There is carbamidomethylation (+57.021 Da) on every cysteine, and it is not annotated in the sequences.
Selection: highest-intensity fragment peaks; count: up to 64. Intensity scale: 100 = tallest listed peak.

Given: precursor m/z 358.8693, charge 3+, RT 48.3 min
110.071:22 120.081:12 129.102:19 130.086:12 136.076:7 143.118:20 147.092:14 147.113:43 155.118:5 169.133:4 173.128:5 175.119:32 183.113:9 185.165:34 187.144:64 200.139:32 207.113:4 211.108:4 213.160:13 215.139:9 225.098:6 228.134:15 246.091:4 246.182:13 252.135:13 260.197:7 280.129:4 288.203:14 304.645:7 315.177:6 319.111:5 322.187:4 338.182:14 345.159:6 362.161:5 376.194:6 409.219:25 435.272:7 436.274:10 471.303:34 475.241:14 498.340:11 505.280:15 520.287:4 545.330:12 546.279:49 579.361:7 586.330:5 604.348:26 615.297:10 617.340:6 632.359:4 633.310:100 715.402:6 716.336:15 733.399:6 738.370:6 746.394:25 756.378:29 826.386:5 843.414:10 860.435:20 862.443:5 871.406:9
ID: VIEFDPAKR
Match probability: 0.95
Modified residues: none; Matched intensity: 14%; Cleavages seen: 5 of 8; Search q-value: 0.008
Marked peaks:
mz,ion
120.081,F immonium
175.119,y1
185.165,a2
213.160,b2
471.303,y4
586.330,y5
733.399,y6
862.443,y7

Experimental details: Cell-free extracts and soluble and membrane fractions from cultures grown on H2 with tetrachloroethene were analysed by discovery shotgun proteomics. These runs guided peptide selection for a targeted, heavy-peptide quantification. Digestion protease: trypsin. Data were collected on Orbitrap Exploris 480.